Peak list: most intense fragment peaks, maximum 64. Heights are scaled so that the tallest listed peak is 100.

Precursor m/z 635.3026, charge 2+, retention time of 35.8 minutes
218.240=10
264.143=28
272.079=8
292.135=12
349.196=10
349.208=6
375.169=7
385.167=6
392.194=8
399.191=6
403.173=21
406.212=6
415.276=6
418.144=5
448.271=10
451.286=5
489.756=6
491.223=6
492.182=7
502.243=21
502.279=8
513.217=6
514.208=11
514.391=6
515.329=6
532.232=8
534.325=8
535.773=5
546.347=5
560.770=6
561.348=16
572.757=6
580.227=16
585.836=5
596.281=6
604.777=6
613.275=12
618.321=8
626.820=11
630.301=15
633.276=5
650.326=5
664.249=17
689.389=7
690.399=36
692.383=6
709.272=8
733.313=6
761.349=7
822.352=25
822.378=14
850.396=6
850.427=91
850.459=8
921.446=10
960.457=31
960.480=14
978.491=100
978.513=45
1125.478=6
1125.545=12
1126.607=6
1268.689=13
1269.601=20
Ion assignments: 448.271 (y4+), 690.399 (y6+), 850.427 (y7+), 978.491 (y8+), 489.756 (y8++), 292.135 (b2+), 580.227 (b4+), 822.352 (b6+), 960.480 (y8-H2O+), 392.194 (a3+)
Candidates:
1. YQQC[Carbamidomethyl]LETISK (0.70)
2. something unlisted (0.30)

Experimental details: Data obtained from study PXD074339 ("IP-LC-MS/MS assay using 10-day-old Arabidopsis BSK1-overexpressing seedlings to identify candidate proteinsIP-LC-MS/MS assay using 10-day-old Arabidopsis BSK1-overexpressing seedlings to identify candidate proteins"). Sample organism: Arabidopsis thaliana. The sample: material: seedlings; time: 10 days; extract: anti-GFP immunoprecipitation. Digestion protease: trypsin. MS/MS on timsTOF Pro, fragmentation by CID.